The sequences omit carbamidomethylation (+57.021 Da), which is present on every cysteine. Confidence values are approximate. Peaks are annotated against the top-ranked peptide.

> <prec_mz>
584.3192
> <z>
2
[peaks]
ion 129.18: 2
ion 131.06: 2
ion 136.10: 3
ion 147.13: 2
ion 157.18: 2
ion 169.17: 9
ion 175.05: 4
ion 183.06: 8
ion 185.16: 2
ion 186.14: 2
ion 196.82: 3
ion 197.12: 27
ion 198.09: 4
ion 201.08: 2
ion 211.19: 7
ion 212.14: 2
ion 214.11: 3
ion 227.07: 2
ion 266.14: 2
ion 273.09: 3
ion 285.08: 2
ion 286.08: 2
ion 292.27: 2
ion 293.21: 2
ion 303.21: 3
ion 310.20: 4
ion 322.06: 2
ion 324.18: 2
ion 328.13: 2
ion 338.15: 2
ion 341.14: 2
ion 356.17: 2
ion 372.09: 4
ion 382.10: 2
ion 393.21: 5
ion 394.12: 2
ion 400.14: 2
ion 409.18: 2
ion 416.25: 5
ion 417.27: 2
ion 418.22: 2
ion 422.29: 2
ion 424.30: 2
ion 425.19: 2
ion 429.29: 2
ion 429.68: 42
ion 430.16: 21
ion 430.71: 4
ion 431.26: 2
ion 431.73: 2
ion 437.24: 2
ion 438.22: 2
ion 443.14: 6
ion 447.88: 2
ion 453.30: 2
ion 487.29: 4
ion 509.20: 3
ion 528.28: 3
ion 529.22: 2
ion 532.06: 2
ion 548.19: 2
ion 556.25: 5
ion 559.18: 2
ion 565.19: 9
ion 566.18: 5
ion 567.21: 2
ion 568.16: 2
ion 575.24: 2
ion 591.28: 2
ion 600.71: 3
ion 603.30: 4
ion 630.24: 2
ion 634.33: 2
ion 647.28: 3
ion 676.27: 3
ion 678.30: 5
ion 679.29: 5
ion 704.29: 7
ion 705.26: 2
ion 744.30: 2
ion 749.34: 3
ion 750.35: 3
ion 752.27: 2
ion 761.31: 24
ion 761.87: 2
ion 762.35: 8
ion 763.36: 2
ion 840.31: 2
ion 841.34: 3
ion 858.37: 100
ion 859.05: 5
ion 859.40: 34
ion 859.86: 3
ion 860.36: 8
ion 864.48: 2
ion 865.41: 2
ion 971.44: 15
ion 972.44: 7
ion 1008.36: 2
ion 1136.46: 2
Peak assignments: 175.05 [y1 +R], 303.21 [y3 +GA], 416.25 [y4 +I], 487.29 [y5 +A], 647.28 [y6 +C], 704.29 [y7 +G], 761.31 [y8 +G], 858.37 [y9 +P], 429.68 [y9²⁺], 971.44 [y10 +L], 197.12 [b2 +VP], 310.20 [b3 +L], 285.08 [y3-H2O], 286.08 [y3-NH3], 841.34 [y9-NH3], 169.17 [a2], 705.26 [y7 M+1], 972.44 [y10 M+1]
Proposed peptide: VPLPGGCAIGAR (prob. 99%)
Elemental formula: C50H86N16O14S
Precursor mass error: +0.7 ppm
Matched intensity: 49%
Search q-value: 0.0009
Taxon: Trichodesmium erythraeum

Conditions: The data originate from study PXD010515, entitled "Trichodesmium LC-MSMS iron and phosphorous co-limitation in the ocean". The sample was taken from Trichodesmium erythraeum IMS101. Sample conditions: strain: IMS101. Proteins were cut into peptides with trypsin. Instrument used: Orbitrap Fusion. Low-resolution MS/MS; allow 0.5 m/z on fragment masses.